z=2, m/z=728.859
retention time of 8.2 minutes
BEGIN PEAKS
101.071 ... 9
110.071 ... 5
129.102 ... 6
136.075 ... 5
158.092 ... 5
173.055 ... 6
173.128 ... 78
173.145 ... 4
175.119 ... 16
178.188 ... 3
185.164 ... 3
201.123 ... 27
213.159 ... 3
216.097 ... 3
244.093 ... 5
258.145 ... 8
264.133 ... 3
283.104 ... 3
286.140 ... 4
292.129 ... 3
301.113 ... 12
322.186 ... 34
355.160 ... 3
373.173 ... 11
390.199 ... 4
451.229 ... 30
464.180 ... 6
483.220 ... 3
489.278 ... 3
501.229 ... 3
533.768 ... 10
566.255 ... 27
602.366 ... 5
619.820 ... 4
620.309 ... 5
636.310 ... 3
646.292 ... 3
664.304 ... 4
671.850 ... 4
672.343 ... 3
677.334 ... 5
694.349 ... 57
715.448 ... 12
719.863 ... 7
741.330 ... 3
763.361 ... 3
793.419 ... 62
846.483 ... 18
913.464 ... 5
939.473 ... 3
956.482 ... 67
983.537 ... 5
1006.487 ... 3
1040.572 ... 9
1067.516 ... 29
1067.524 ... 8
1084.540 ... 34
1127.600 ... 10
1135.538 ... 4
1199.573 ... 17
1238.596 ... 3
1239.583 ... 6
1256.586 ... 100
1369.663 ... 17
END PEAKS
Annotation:
y1: 175.12
y2: 322.19
y3: 451.23
y4: 566.26
y5: 694.35
y6: 793.42
y7: 956.48
y8: 1084.54
y9: 1199.57
y10: 1256.59
y11: 1369.66
b2: 201.12
b3: 258.15
b4: 373.17
b5: 501.23
b7: 763.36
b9: 1006.49
y1-NH3: 158.09
y8-NH3: 1067.52
y8-H2O^2+: 533.77
b4-H2O: 355.16
b5-H2O: 483.22
a2: 173.13
int GD: 173.06
int DQ-CO: 216.10
int DQ: 244.09
int QY-CO: 264.13
int LGD: 286.14
int QY: 292.13
int GDQ: 301.11
int GDQY: 464.18
Q immonium: 101.07
Y immonium: 136.08
Top hit: SLGDQYVKDEFR
Posterior probability: 99%
Other candidates: none close
Modified residues: none; Chemical formula: C64H97N17O22; Explained intensity: 81%; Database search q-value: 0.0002; Observed mass: 1455.703 Da

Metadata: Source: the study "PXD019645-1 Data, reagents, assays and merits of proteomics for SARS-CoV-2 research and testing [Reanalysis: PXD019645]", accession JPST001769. Proteolysis: trypsin. The mass spectrometer used for acquisition was Orbitrap Fusion Lumos.